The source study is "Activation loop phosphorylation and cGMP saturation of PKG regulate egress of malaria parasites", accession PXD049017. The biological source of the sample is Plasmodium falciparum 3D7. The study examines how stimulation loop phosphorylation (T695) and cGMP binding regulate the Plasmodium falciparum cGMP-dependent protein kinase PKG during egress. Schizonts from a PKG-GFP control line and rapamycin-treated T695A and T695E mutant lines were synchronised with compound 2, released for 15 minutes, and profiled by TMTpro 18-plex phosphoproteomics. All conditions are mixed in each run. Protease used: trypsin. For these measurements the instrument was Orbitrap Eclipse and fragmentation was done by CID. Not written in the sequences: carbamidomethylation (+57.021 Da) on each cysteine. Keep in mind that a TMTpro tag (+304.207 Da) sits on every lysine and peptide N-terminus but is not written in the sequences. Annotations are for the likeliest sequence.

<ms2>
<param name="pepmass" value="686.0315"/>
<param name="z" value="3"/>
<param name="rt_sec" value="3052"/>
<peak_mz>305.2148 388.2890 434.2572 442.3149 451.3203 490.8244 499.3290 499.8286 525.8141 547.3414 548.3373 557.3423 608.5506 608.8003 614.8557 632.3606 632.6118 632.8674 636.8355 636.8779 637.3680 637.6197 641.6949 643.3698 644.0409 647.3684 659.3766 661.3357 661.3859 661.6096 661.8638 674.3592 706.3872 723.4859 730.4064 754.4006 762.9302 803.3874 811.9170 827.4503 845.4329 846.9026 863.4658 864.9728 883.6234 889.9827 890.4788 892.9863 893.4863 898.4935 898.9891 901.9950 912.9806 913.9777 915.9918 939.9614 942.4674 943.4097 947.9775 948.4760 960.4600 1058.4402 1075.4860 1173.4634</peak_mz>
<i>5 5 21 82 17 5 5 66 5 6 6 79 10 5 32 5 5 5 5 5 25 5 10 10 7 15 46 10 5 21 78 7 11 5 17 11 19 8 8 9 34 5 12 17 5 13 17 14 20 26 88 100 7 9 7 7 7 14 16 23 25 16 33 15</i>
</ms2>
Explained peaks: 451.32 = y1, 883.62 = y2, 442.31 = y2++, 499.83 = y3++, 557.34 = y4++, 614.86 = y5++, 811.92 = y8++, 434.26 = b1, 547.34 = b2, 661.39 = b3, 943.41 = b5, 1058.44 = b6, 1173.46 = b7, 803.39 = b8++, 490.82 = y3-H2O++, 548.34 = y4-H2O++, 706.39 = y7-H3PO4++, 762.93 = y8-H3PO4++, 643.37 = b3-H2O, 730.41 = b4-H3PO4, 845.43 = b5-H3PO4, 960.46 = b6-H3PO4, 1075.49 = b7-H3PO4, 754.40 = b8-H3PO4++, 305.21 = cleaved tag
Putative IDs: {"ELNS[Phospho]DDDKK": "high, 99%"}
PTMs: phosphorylation on S4; Elemental formula: C66[13C]21H146N15[15N]6O32P; Precursor mass error: +1.0 ppm; Share of listed intensity explained: 45%; From protein: Serine/arginine-rich splicing factor 4 (PF3D7_1022400, Q8IJI0); Residues: 374-382; Taxon: Plasmodium falciparum; Precursor neutral mass: 2055.073 Da; Stretches of unproven order: none